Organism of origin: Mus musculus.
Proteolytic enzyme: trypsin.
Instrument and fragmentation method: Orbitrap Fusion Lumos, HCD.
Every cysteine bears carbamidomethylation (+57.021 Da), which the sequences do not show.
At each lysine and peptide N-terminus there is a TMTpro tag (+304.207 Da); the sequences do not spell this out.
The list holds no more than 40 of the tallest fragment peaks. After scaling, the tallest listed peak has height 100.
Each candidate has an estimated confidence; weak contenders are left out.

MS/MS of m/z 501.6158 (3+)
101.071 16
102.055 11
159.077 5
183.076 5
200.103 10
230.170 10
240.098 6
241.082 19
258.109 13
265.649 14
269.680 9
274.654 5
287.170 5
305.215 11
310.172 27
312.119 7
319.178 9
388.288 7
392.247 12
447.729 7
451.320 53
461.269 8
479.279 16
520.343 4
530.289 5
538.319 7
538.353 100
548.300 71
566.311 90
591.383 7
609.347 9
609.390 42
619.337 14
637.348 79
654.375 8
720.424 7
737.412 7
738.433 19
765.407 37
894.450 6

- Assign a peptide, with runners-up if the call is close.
  SSSAQEASK
Conf.: very strong, 99%

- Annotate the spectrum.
  immonium Q 101.071
immonium E 102.055
int(SA) 159.077
int(AQ) 200.103
int(QE-H2O) 240.098
int(QE) 258.109
y(2)²⁺ 269.680
tag ion 305.215
b(1) 392.247
y(1) 451.320
b(2)-H2O 461.269
b(2) 479.279
y(2)-H2O 520.343
a(3) 538.319
y(2) 538.353
b(3)-H2O 548.300
b(3) 566.311
y(3)-H2O 591.383
y(3) 609.390
b(4)-H2O 619.337
b(4) 637.348
y(4)-H2O 720.424
a(5) 737.412
y(4) 738.433
b(5) 765.407
b(6) 894.450